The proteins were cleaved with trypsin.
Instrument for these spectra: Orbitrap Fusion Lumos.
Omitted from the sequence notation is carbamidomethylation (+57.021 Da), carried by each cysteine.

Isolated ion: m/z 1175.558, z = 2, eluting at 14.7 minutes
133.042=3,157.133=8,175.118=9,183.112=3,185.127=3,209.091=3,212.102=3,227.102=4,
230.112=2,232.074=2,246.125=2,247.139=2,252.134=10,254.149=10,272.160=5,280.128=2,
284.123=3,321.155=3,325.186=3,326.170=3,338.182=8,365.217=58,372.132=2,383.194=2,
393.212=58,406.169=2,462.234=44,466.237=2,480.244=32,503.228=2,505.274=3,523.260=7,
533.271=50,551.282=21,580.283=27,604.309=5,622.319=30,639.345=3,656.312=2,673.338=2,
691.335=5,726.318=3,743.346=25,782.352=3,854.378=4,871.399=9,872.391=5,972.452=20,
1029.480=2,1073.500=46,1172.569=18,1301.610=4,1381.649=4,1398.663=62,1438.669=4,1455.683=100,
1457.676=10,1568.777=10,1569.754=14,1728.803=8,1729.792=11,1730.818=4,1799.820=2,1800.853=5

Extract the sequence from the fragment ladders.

Taking the precursor at m/z 1175.558 with its charge of 2+, we get a neutral mass of 2349.101 Da.

y ions, from the C-terminus, starting at water plus a proton (19.018):
y1 175.118: +156.100 = R
y2 338.182: +163.064 = Y
y3 466.237: +128.055 = Q
y4 523.260: +57.023 = G
y5 580.283: +57.023 = G
y6 743.346: +163.063 = Y
y7 871.399: +128.053 = Q
y8 972.452: +101.053 = T
y9 1073.500: +101.048 = T
y10 1172.569: +99.069 = V
y11 1301.610: +129.041 = E
y12 1398.663: +97.053 = P
y13 1455.683: +57.020 = G
y14 1568.777: +113.094 = L/I
y15 1728.803: +160.026 = C(+57.02)
From the final y ion to the whole peptide (MH+): 621.31 = unidentified residues

b ions: N-terminus first, starting mass one proton (1.007):
b2 209.091: +208.084 = a gap that may be A + H (this step gives no order)
b3 280.128: +71.037 = A
b4 393.212: +113.084 = L/I
b5 480.244: +87.032 = S
b6 551.282: +71.038 = A
b7 622.319: +71.037 = A
b8 782.352: +160.033 = C(+57.02)

These steps get as far as <gap 208.084>ALSAACLGPEVTTQYGGQYR, leaving the gaps open. Read L as L or I.

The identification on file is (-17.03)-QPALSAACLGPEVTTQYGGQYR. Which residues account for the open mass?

- (-17.03)-QP: calculated 208.085, observed 208.084
Calculated mass 2349.106 Da; observed 2349.101 Da.

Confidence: 0.99
Annotated peaks: y1 = 175.12, y2 = 338.18, y3 = 466.24, y4 = 523.26, y5 = 580.28, y6 = 743.35, y7 = 871.40, y8 = 972.45, y9 = 1073.50, y10 = 1172.57, y11 = 1301.61, y12 = 1398.66, y13 = 1455.68, y14 = 1568.78, y15 = 1728.80, y16 = 1799.82, b2 = 209.09, b3 = 280.13, b4 = 393.21, b5 = 480.24, b6 = 551.28, b7 = 622.32, b8 = 782.35, y2-NH3 = 321.16, y6-NH3 = 726.32, y7-NH3 = 854.38, y12-NH3 = 1381.65, y13-NH3 = 1438.67, b5-H2O = 462.23, b6-H2O = 533.27, b7-H2O = 604.31, a3 = 252.13, a4 = 365.22, int. AL-CO = 157.13, int. AL = 185.13, int. TQ-H2O = 212.10, int. PE = 227.10, int. TQ = 230.11, int. AC = 232.07, int. ALS-H2O = 254.15, int. ALS = 272.16, int. GPE = 284.12, int. PEV = 326.17, int. GPEV = 383.19, int. QYGG = 406.17, immonium C(cam) = 133.04, y15 13C = 1729.79